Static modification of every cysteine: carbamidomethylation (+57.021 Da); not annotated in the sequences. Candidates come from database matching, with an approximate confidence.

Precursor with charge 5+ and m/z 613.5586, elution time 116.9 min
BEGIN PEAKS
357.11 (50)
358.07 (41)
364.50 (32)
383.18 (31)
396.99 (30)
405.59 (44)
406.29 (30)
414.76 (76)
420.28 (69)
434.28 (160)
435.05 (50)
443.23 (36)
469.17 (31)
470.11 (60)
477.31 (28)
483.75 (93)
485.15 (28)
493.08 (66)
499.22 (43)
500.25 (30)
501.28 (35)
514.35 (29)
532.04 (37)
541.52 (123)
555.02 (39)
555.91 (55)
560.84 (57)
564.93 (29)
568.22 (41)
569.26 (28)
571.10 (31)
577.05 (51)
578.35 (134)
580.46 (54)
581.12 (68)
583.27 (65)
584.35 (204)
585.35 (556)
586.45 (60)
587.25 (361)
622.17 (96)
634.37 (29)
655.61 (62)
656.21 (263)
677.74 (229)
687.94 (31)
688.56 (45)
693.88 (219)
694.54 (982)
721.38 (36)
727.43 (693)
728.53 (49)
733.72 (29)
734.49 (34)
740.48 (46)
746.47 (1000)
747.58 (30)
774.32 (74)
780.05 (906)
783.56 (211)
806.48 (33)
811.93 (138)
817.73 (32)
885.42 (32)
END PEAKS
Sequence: DARASLLTGVDTLARAVSVTLGPKGRNVLI
P(correct): 98%
Modifications: none; Matched intensity: 50%; Bonds covered: 7 of 29; From protein: Heat shock protein 60, mitochondrial (hsp60, Q09864); Measured neutral mass: 3062.757 Da
Fragment ions:
mz,ion
501.28,b5
584.35,y11²⁺ or y17³⁺
622.17,y18³⁺
677.74,y13²⁺
694.54,y20³⁺
727.43,b7
728.53,b7+i
746.47,y22³⁺
780.05,y23³⁺
885.42,b9

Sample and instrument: The material is from Schizosaccharomyces pombe OY26. Sample conditions: strain: oy26; material: whole cell lysate; extract: in-gel digest with AspN. The proteins were cleaved with Asp-N. Instrument: LTQ Orbitrap Elite; fragmentation: CID. Fragment m/z values are accurate only to about 0.5.